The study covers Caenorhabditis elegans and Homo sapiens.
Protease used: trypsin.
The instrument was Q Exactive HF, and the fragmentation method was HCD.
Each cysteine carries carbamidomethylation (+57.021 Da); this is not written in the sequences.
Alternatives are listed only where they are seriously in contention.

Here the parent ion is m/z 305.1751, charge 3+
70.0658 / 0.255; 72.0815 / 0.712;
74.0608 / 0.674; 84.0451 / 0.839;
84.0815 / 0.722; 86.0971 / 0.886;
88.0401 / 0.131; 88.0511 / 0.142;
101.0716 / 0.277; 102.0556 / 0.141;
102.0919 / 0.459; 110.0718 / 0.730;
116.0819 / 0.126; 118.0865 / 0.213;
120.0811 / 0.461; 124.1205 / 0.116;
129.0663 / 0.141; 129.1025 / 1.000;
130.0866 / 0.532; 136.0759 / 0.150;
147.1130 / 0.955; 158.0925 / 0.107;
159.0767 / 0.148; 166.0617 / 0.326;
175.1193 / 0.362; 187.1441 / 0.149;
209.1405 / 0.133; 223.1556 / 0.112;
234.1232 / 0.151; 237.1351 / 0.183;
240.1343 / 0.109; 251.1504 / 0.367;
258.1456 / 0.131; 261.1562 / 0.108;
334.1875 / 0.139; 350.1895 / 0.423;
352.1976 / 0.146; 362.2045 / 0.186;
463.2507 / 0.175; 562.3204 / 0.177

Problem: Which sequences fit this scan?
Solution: TIHVTSQK
Confidence: very high

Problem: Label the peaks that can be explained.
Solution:
  147.1130 y1 +K
  74.0608 y1++
  362.2045 y3 +SQ
  463.2507 y4 +T
  562.3204 y5 +V
  350.1895 y6++ +H
  352.1976 b3 +TIH
  129.1025 y1-H2O
  130.0866 y1-NH3
  258.1456 y2-NH3
  334.1875 b3-H2O
  187.1441 a2
  209.1405 int(HV-CO)
  223.1556 int(IH-CO)
  237.1351 int(HV)
  251.1504 int(IH)
  72.0815 immonium V
  84.0451 immonium Q-NH3
  84.0815 immonium K-NH3
  86.0971 immonium L/I
  101.0716 immonium Q
  110.0718 immonium H